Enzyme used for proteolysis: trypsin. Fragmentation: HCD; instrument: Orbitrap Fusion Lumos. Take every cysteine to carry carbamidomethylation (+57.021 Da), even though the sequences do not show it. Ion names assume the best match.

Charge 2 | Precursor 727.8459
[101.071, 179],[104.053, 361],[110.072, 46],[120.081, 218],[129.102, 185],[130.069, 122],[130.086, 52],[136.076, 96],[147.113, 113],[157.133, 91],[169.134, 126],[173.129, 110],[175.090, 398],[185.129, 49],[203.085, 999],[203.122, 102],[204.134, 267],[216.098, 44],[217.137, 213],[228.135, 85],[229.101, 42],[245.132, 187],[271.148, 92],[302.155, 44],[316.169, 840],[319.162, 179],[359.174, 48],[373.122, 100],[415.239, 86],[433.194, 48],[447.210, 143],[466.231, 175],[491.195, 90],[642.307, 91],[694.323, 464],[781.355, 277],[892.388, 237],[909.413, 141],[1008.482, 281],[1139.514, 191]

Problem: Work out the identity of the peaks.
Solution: 101.071 [Imm-Q]; 104.053 [Imm-M]; 120.081 [Imm-F]; 129.102 [y1-H2O]; 130.086 [y1-NH3]; 147.113 [y1]; 157.133 [internal-AI-CO]; 175.090 [a2]; 185.129 [internal-AI]; 203.085 [b2]; 204.134 [y2]; 216.098 [internal-QS]; 217.137 [internal-IM-CO]; 228.135 [internal-VQ]; 229.101 [internal-PM]; 245.132 [internal-IM]; 316.169 [b3]; 319.162 [y3]; 359.174 [internal-MVQ]; 415.239 [internal-AIMV]; 447.210 [b4]; 466.231 [y4]; 491.195 [internal-PMFD]; 694.323 [y6]; 781.355 [y7]; 892.388 [y8-NH3]; 909.413 [y8]; 1008.482 [y9]; 1139.514 [y10]

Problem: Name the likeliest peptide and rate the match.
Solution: MAIMVQSPMFDGK (prob. 0.99)

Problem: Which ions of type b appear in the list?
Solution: b2, b3 and b4.

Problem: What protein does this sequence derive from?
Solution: Poly [ADP-ribose] polymerase 1 (PARP1, P09874), residues 35 to 47.